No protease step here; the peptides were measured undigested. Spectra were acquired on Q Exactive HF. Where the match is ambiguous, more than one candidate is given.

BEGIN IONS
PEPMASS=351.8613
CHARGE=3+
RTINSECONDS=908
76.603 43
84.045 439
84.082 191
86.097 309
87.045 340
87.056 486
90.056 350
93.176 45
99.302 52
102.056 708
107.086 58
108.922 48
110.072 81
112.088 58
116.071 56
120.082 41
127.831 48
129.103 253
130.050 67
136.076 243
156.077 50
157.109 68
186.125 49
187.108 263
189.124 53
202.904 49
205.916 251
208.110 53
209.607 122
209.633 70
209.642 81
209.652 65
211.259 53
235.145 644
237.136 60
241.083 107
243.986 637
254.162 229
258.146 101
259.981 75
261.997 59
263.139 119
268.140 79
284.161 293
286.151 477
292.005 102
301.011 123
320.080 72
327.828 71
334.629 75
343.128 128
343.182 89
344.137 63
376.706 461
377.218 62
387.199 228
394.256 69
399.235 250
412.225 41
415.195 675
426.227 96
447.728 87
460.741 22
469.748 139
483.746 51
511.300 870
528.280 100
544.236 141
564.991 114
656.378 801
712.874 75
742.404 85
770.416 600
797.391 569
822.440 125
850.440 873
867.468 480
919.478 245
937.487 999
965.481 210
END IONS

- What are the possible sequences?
  REIEKNPPA
Probability correct: 99%

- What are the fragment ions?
  84.045 = imm E-H2O, 84.082 = imm K-NH3, 86.097 = imm L/I, 87.056 = imm N, 90.056 = y1, 102.056 = imm E, 112.088 = imm R-NH3, 187.108 = y2, 268.140 = b2-H2O, 284.161 = y3, 286.151 = b2, 376.706 = b6-H2O(2+), 399.235 = b3, 528.280 = b4, 656.378 = b5, 770.416 = b6, 850.440 = b7-NH3, 867.468 = b7
Looks chimeric with: EERERAPPA, 3+, precursor 352.18. Ions: 415.195 = b3, 511.300 = y5, 544.236 = b4, 965.481 = b8